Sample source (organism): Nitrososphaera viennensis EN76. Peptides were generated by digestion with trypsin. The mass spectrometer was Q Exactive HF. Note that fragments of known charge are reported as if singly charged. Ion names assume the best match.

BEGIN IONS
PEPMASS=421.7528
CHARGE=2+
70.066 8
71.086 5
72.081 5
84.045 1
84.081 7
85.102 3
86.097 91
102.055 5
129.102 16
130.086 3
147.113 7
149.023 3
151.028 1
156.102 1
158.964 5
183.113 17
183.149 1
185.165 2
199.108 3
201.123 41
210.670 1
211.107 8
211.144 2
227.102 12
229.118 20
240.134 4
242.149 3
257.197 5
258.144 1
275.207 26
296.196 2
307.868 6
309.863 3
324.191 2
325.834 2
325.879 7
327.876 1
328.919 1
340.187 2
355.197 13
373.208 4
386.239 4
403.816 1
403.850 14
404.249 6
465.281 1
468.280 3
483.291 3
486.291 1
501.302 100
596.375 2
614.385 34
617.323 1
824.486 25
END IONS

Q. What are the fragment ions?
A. y1 +K (147.113); y2 +K (275.207); y3 +E (404.249); y4 +P (501.302); y5 +L (614.385); b2 +EV (229.118); y1-18 (129.102); y1-17 (130.086); y2-18 (257.197); y3-18 (386.239); y4-18 (483.291); y4-18(2+) (242.149); y5-18 (596.375); b2-18 (211.107); b3-18 (324.191); b6-17(2+) (340.187); a1 (102.055); a2 (201.123); int(LP-28) (183.149); int(PE-28) (199.108); int(LP) (211.144); int(PE) (227.102); int(EK-18) (240.134); int(EK) (258.144); int(PEK) (355.197); int(LPEK) (468.280); imm P (70.066); imm V (72.081); imm E-18 (84.045); imm K-17 (84.081); imm L/I (86.097)

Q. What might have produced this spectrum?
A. EVLPEKK
Estimated confidence: confident, 99%